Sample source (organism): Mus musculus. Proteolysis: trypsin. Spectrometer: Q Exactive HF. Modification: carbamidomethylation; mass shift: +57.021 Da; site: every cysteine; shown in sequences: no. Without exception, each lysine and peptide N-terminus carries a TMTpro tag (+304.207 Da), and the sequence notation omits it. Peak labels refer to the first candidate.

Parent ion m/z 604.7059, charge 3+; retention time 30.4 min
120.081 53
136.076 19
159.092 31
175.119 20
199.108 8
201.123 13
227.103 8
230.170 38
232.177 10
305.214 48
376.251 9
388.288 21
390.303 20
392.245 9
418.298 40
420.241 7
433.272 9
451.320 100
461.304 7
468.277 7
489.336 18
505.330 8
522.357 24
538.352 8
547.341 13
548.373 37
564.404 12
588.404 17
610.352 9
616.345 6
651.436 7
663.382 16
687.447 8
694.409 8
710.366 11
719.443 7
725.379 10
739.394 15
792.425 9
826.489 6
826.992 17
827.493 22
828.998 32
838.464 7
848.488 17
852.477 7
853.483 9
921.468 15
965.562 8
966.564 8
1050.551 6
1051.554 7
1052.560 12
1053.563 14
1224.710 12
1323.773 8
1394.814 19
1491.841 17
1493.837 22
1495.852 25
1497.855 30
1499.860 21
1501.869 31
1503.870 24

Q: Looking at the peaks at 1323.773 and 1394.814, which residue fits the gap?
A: The gap is 71.041, which matches alanine (A), residue mass 71.037.

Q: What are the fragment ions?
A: y1 451.320, y2 548.373, y6^2+ 547.341, y7 1224.710, y8 1323.773, y9 1394.814, b1 418.298, b2 489.336, b3 588.404, b4 719.443, b5 848.488, y3-NH3 687.447, a1 390.303, imm. F 120.081, tag ion 305.214

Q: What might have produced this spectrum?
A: IAVMELFRPK (0.99)

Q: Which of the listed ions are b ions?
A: b1, b2, b3, b4 and b5.

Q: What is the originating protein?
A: DNA damage-binding protein 1 (Ddb1, Q3U1J4), residues 61 to 70.

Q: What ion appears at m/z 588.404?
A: The ion b3 accounts for m/z 588.404: the first 3 residues (IAV), charge 1+.

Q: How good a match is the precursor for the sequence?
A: Against the calculated m/z of 604.7069, the error is -1.6 ppm.